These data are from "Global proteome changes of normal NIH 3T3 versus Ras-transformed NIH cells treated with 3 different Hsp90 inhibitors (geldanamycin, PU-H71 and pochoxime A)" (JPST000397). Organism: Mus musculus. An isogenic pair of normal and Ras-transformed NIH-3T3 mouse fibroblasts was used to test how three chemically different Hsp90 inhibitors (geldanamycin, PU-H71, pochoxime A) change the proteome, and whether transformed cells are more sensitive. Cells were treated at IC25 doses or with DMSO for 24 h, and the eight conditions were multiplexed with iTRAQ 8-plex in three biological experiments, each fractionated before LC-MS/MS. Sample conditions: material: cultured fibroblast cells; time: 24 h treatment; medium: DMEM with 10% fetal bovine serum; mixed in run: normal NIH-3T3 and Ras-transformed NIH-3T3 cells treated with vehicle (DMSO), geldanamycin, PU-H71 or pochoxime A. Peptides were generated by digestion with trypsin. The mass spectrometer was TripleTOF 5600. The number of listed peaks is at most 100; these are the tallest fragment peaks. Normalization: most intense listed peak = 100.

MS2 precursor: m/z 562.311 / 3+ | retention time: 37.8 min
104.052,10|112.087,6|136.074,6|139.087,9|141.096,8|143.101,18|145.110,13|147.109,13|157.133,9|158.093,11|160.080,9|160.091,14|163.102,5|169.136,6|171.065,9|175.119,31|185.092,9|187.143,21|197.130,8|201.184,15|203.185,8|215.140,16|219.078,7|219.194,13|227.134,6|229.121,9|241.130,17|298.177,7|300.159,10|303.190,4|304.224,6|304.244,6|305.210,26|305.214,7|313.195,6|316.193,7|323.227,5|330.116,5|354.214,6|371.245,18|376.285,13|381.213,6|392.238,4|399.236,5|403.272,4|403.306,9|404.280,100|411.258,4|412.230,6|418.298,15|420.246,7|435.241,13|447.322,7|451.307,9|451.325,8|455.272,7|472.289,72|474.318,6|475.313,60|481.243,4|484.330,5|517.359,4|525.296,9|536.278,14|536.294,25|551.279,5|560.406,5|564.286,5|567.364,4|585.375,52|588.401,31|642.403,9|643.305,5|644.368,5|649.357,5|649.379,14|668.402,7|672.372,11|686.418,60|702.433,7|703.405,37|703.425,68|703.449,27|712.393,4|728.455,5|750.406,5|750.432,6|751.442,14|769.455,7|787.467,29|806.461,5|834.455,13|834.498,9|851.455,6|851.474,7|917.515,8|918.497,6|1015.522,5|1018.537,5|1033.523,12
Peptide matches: {"(+304.21)-VALDMTTLTIM(+15.99)R": "99%"}
Mods: an iTRAQ 8-plex tag on the N-terminus and oxidation on M11 | Elemental formula: C65[13C]7H129N18[15N]O22S2 | Bond coverage: 10 of 11 | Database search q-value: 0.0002 | Protein match: 26S proteasome regulatory subunit 10B (Psmc6, P62334) | Residues: 98-109 | Taxon: Mus musculus | Neutral mass: 1683.911 Da
Fragment annotation: 104.052 is imm(M) | 112.087 is imm(R-NH3) | 158.093 is y1-NH3 | 175.119 is y1 | 305.210 is cleaved tag | 376.285 is a1 | 404.280 is b1 | 435.241 is y3 | 447.322 is a2 | 472.289 is y4-CH4SO | 475.313 is b2 | 536.294 is y4 | 560.406 is a3 | 585.375 is y5-CH4SO | 588.401 is b3 | 649.379 is y5 | 686.418 is y6-CH4SO | 703.425 is b4 | 750.406 is y6 | 787.467 is y7-CH4SO | 834.455 is b5 | 851.474 is y7 | 917.515 is b6-H2O | 1018.537 is b7-H2O